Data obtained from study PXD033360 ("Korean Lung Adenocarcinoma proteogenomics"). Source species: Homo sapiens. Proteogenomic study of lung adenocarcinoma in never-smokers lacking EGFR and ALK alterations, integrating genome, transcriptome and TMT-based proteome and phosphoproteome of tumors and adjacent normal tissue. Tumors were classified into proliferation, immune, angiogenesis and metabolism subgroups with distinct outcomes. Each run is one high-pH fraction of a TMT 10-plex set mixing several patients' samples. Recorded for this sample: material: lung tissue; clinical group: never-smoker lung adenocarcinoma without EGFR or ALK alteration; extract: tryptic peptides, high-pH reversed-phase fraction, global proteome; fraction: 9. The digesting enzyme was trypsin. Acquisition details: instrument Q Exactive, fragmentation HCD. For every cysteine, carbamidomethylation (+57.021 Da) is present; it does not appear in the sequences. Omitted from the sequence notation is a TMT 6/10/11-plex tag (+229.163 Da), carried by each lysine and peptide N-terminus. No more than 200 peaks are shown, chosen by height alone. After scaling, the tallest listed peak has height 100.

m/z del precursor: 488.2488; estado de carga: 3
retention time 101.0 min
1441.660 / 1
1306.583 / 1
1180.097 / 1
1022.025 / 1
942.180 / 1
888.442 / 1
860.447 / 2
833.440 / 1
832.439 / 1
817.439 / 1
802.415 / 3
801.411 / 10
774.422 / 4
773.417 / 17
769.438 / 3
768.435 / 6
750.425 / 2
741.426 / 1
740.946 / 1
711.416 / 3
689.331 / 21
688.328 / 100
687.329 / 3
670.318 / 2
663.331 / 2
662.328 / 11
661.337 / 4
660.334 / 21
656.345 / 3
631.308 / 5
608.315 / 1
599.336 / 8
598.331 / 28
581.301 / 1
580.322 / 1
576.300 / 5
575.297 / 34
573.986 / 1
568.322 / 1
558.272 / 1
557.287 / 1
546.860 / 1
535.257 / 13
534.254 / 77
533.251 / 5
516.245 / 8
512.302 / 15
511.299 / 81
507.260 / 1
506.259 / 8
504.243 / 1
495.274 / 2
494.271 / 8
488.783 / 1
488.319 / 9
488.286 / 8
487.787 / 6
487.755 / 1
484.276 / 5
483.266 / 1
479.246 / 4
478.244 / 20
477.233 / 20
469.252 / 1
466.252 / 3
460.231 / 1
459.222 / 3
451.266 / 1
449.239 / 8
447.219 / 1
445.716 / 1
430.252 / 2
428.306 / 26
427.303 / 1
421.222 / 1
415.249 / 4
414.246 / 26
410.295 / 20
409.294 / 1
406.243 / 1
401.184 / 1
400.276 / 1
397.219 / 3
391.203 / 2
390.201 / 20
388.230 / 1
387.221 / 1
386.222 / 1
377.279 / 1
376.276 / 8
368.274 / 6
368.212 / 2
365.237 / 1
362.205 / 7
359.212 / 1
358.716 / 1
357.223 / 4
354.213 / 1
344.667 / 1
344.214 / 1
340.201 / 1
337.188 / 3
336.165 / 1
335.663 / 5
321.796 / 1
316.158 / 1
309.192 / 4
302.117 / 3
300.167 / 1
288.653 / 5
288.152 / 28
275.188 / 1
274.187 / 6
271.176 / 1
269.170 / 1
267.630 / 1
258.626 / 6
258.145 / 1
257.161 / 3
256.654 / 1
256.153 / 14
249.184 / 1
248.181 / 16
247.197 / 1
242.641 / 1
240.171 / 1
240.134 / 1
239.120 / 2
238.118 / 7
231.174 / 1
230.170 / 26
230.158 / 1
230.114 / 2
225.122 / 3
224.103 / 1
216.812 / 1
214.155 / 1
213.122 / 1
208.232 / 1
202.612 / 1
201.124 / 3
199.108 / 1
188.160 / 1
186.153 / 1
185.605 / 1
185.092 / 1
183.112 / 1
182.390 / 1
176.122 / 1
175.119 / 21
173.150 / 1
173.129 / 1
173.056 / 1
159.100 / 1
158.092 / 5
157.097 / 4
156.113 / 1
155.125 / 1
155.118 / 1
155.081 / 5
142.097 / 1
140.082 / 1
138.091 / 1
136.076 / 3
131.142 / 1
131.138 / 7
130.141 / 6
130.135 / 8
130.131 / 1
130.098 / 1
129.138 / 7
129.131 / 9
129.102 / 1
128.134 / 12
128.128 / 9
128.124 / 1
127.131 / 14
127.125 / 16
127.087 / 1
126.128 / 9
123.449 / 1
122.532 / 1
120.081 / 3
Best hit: CSGPGLSPGM[+15.9949]VR [secure, 99%]
Elemental formula: C57[13C]4H104N17[15N]O19S2; Mass error: -1.7 ppm; Bonds covered: 11 of 11; Source protein: Filamin-A (FLNA, P21333); Species: Homo sapiens; Precursor neutral mass: 1461.725 Da; Order not shown by the fragments: none
Labelled peaks: 126.128 = reporter, 127.087 = GP-CO internal, 127.125 = reporter, 127.131 = reporter, 128.124 = reporter, 128.128 = reporter, 128.134 = reporter, 129.131 = reporter, 129.138 = reporter, 130.131 = reporter, 130.135 = reporter, 130.141 = reporter, 131.138 = reporter, 131.142 = reporter, 155.081 = GP internal, 157.097 = SP-CO internal, 158.092 = y1-NH3, 173.129 = LS-CO internal, 175.119 = y1, 176.122 = y1 13C, 183.112 = LS-H2O internal, 185.092 = SP internal, 201.124 = LS internal, 230.170 = tag ion, 231.174 = tag ion 13C, 240.134 = GLS-H2O internal, 256.153 = y5-CH4SO++, 256.654 = y5-CH4SO++ 13C, 257.161 = y2-NH3, 258.145 = GLS internal, 274.187 = y2, 275.188 = y2 13C, 288.152 = y5++, 288.653 = y5++ 13C, 302.117 = PGM[+15.9949] internal, 357.223 = y3-CH4SO, 362.205 = a1, 390.201 = b1, 391.203 = b1 13C, 401.184 = PGM[+15.9949]V internal, 414.246 = y4-CH4SO, 415.249 = y4-CH4SO 13C, 421.222 = y3, 449.239 = a2, 459.222 = b2-H2O, 460.231 = y4-H2O, 477.233 = b2, 478.244 = y4, 479.246 = y4 13C, 506.259 = a3, 507.260 = a3 13C, 511.299 = y5-CH4SO, 512.302 = y5-CH4SO 13C, 516.245 = b3-H2O, 534.254 = b3, 535.257 = b3 13C, 558.272 = y5-NH3, 575.297 = y5, 576.300 = y5 13C, 598.331 = y6-CH4SO, 599.336 = y6-CH4SO 13C, 631.308 = b4, 660.334 = a5, 661.337 = a5 13C, 662.328 = y6, 663.331 = y6 13C, 670.318 = b5-H2O, 688.328 = b5, 689.331 = b5 13C, 711.416 = y7-CH4SO, 768.435 = y8-CH4SO, 769.438 = y8-CH4SO 13C, 773.417 = a6, 774.422 = a6 13C, 801.411 = b6, 802.415 = b6 13C, 832.439 = y8, 833.440 = y8 13C, 860.447 = a7, 888.442 = b7